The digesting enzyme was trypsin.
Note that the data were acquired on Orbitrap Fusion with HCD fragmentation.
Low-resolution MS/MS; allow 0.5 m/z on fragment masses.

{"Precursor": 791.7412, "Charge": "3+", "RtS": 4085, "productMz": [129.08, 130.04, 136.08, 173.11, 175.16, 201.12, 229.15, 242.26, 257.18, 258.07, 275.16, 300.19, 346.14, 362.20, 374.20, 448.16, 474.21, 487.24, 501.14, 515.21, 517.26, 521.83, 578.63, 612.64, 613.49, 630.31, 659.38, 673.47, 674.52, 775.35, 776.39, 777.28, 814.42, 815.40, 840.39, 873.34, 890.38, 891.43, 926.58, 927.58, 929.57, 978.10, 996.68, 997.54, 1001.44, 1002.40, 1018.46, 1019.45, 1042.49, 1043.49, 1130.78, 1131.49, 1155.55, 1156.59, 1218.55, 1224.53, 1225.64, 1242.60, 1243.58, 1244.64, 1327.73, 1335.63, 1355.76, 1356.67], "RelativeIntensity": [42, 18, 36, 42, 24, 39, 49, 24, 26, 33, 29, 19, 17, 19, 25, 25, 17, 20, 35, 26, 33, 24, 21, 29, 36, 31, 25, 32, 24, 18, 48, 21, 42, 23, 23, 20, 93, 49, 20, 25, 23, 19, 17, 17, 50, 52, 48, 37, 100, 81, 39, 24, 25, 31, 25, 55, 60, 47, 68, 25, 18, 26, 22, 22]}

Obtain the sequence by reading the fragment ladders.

For the precursor at m/z 791.7412 in charge state 3+, the neutral mass is 2372.202 Da.

y series, read from the C-terminus, beginning at water plus a proton (19.018):
y2 275.16: +256.14 = a mass that would fit K/Q + K/Q
y3 374.20: +99.04 = V
y4 487.24: +113.04 = L/I
y 673.47: +186.23 = a gap, perhaps W, or A + D, or E + G, or S + V
y 776.39: +102.92 = C
y 890.38: +113.99 = N
y 1018.46: +128.08 = K/Q
y 1131.49: +113.03 = L/I
y 1218.55: +87.06 = S
Intact peptide (MH+) less the final y ion: 1154.66 = a gap of unknown composition

The b-ion series, read from the N-terminus, with a start of 1.007 (one proton):
b2 229.15: +228.14 = a gap, perhaps D + L/I, or E + V, or M + P, or N + N
b3 300.19: +71.04 = A
b5 474.21: +174.02 = a gap, perhaps A + C, or S + S
b6 630.31: +156.10 = R
b8 814.42: +184.11 = a gap, perhaps A + L/I, or P + S
b9 927.58: +113.16 = L/I
b10 1042.49: +114.91 = D
b11 1155.55: +113.06 = L/I
b12 1242.60: +87.05 = S
b13 1355.76: +113.16 = L/I

So far the sequence reads [228.14]A[174.02]R[184.11]LDLSL(K/Q)NC[186.23]LV[256.14], with masses in place of the unread parts. Read L as L or I.

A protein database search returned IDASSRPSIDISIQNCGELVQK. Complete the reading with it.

The gap of 228.14 is ID, calculated 228.111.
The gap of 174.02 is SS, calculated 174.064.
The gap of 184.11 is PS, calculated 184.085.
The gap of 186.23 is GE, calculated 186.064.
The gap of 256.14 is QK, calculated 256.154.
Whole peptide: calculated 2372.201 Da, measured 2372.202.

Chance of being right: 0.99
Explained peaks: y1-H2O (129.08), a2 (201.12), b2 (229.15), y2-H2O (257.18), y2 (275.16), b3 (300.19), y3 (374.20), b5 (474.21), y4 (487.24), b10(2+) (521.83), b11(2+) (578.63), b6 (630.31), y6 (673.47), y7 (776.39), y7 13C (777.28), b8 (814.42), b8 13C (815.40), y8-NH3 (873.34), y8 (890.38), y8 13C (891.43), b9 (927.58), y9-NH3 (1001.44), y9 (1018.46), y9 13C (1019.45), b10 (1042.49), b10 13C (1043.49), y21(2+) (1130.78), y10 (1131.49), b11 (1155.55), y11 (1218.55), b12 (1242.60), b13 (1355.76), b13 13C (1356.67)